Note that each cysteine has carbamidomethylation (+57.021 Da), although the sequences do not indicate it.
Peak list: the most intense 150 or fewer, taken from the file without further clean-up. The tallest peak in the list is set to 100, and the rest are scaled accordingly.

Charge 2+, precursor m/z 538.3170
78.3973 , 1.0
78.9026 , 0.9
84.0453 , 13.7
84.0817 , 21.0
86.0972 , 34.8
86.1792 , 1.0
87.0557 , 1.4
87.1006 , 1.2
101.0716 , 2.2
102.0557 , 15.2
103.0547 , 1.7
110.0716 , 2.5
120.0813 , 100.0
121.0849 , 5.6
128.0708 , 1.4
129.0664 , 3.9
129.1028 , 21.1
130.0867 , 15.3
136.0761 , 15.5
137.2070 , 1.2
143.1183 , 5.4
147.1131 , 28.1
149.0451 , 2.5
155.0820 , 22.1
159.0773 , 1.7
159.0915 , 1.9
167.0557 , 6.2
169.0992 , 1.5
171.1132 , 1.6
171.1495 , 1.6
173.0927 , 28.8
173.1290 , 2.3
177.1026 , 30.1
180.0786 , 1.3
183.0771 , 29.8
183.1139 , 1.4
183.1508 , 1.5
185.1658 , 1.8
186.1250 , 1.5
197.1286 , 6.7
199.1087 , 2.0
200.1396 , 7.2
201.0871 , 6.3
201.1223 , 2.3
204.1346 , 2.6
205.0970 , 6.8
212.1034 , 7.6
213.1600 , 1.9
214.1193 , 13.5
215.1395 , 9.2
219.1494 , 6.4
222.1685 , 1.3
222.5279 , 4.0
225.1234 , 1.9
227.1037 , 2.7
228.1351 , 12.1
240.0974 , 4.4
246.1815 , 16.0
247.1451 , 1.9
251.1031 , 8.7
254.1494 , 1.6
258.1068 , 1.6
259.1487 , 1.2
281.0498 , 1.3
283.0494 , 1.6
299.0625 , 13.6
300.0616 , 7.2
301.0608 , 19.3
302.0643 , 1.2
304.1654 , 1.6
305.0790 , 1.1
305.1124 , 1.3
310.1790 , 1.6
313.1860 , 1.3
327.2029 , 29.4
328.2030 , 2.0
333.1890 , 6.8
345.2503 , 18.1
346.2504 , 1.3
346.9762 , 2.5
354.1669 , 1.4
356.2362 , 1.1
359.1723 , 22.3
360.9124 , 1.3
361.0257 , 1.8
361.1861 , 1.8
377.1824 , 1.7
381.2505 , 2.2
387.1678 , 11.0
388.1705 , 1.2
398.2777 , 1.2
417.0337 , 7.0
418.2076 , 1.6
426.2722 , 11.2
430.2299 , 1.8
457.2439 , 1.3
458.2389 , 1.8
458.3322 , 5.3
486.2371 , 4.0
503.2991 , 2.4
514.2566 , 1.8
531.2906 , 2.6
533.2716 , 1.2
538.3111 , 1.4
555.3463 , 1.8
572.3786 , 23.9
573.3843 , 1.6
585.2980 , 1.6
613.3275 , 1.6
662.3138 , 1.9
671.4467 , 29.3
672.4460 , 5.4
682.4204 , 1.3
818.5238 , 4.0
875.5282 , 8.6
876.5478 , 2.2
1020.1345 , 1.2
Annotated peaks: 147.1131 -> y1 +K; 246.1815 -> y2 +V; 345.2503 -> y3 +V; 458.3322 -> y4 +I; 572.3786 -> y5 +N; 671.4467 -> y6 +V; 875.5282 -> y8 +GF; 201.0871 -> b2 +EA; 258.1068 -> b3 +G; 129.1028 -> y1-H2O; 130.0867 -> y1-NH3; 555.3463 -> y5-NH3; 183.0771 -> b2-H2O; 240.0974 -> b3-H2O; 387.1678 -> b4-H2O; 486.2371 -> b5-H2O; 102.0557 -> a1; 173.0927 -> a2; 538.3111 -> prec++; 101.0716 -> internal AG-CO; 129.0664 -> internal AG; 177.1026 -> internal GF-CO; 185.1658 -> internal IV-CO; 186.1250 -> internal VN-CO; 200.1396 -> internal NI-CO; 205.0970 -> internal GF; 213.1600 -> internal IV; 214.1193 -> internal VN; 219.1494 -> internal FV-CO; 228.1351 -> internal NI; 247.1451 -> internal FV; 304.1654 -> internal GFV; 327.2029 -> internal VNI; 361.1861 -> internal FVN; 418.2076 -> internal GFVN; 426.2722 -> internal VNIV; 84.0453 -> imm E-H2O; 84.0817 -> imm K-NH3; 86.0972 -> imm L/I; 87.0557 -> imm N; 120.0813 -> imm F; 87.1006 -> imm L/I 13C; 121.0849 -> imm F 13C; 328.2030 -> internal VNI 13C; 346.2504 -> y3 13C; 388.1705 -> b4-H2O 13C; 573.3843 -> y5 13C; 672.4460 -> y6 13C
Top hit: EAGFVNIVVK (0.90)
Molecular formula: C50H82N12O14 | Calculated monoisotopic mass: 1074.6073 Da | Intensity explained: 70% | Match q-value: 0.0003 | Protein match: S-adenosyl-L-methionine-dependent methyltransferase (SMACR_12882, A0A8S8ZDQ9) | Position in protein: 199-208 | Taxon: Sordaria macrospora | Order taken from the database: E1-A2

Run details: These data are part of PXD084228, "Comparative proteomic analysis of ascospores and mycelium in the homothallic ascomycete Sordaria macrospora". The origin of the sample is Sordaria macrospora. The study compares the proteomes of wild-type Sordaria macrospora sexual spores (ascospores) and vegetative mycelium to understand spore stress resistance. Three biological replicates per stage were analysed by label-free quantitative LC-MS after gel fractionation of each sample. Conditions of this sample: genotype: wild type; medium: SWG medium. The proteins had been digested by trypsin. Precursors were fragmented using HCD; instrument: Q Exactive HF.